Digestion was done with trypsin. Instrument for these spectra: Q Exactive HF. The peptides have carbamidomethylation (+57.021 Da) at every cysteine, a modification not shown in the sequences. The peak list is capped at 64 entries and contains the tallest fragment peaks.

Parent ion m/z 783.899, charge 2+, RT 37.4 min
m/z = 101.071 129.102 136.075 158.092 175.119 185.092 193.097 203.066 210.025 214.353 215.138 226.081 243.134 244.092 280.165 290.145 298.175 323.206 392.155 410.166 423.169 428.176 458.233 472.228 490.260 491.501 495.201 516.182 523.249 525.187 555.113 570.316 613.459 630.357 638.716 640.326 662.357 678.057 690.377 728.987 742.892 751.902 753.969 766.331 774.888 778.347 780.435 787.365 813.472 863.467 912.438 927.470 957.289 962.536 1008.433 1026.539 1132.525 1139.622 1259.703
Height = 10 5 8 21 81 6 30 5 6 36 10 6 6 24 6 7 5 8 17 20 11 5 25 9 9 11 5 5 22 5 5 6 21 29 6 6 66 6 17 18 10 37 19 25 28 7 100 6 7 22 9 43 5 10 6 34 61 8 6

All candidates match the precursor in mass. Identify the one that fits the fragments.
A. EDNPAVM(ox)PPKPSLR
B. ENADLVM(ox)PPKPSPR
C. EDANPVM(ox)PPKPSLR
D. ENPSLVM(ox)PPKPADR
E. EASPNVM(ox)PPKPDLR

D, ENPSLVM(ox)PPKPADR. Matching b and y ions: 1 for A, 3 for B, 1 for C, 13 for D and 1 for E.

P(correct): 99%
Ions assigned:
  158.092 y1-NH3+
  175.119 y1+
  185.092 internal-PS
  226.081 b2-H2O+
  244.092 b2+
  280.165 internal-PSL-H2O
  290.145 y2+
  298.175 internal-PSL
  323.206 internal-PPK
  410.166 b4-H2O+
  428.176 b4+
  458.233 y4+
  523.249 b5-H2O+
  570.316 y10++
  630.357 y12-CH4SO++
  640.326 b6+
  662.357 y12++
  751.902 precursor-CH4SO++
  774.888 precursor-H2O++
  780.435 y7+
  787.365 b7+
  863.467 y8-CH4SO+
  927.470 y8+
  962.536 y9-CH4SO+
  1026.539 y9+
  1139.622 y10+
  1259.703 y12-CH4SO+